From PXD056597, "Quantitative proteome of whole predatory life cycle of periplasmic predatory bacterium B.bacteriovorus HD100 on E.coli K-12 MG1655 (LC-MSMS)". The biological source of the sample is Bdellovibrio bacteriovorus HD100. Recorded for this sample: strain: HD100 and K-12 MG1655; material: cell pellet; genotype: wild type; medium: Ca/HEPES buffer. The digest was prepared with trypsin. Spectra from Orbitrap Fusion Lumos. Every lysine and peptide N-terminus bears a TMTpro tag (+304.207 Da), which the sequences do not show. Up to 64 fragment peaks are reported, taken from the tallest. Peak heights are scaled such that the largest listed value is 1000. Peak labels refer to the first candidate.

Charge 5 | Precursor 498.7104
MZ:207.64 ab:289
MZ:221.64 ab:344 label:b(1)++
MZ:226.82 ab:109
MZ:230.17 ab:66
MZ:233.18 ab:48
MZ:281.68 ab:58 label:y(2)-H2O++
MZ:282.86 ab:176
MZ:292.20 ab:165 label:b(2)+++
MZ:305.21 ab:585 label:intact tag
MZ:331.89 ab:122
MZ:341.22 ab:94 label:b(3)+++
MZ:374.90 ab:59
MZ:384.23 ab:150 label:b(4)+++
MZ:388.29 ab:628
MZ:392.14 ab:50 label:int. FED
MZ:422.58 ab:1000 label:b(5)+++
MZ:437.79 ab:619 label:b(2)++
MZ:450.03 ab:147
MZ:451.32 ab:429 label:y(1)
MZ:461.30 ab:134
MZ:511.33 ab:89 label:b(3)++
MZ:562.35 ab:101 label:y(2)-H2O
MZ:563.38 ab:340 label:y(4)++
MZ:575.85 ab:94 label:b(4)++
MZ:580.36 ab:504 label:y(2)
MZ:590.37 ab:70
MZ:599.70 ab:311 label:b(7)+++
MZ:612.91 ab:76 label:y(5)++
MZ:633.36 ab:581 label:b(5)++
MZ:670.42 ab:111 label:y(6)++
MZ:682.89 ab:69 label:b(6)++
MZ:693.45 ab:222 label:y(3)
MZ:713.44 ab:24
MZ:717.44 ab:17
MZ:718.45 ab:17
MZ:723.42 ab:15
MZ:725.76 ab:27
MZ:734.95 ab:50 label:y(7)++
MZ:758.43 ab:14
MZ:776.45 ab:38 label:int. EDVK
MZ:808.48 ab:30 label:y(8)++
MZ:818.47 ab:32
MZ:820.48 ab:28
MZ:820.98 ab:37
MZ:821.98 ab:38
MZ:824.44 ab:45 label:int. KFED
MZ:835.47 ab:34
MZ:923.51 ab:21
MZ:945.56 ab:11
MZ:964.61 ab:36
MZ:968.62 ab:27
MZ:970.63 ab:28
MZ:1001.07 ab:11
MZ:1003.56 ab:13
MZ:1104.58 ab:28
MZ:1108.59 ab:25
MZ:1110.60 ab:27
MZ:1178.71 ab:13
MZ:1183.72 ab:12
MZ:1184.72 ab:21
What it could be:
1. HKFEDVKIEK, probability 99%
Modifications: only the fixed ones
Mass error: -0.1 ppm
Explained intensity: 72%
Backbone bonds with an ion: 9 of 9
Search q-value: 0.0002
Source protein: Arginine--tRNA ligase (argS, Q6MLI2)
Protein positions: 328-337
Protein's organism: Bdellovibrio bacteriovorus
Residues whose order the peaks leave open: none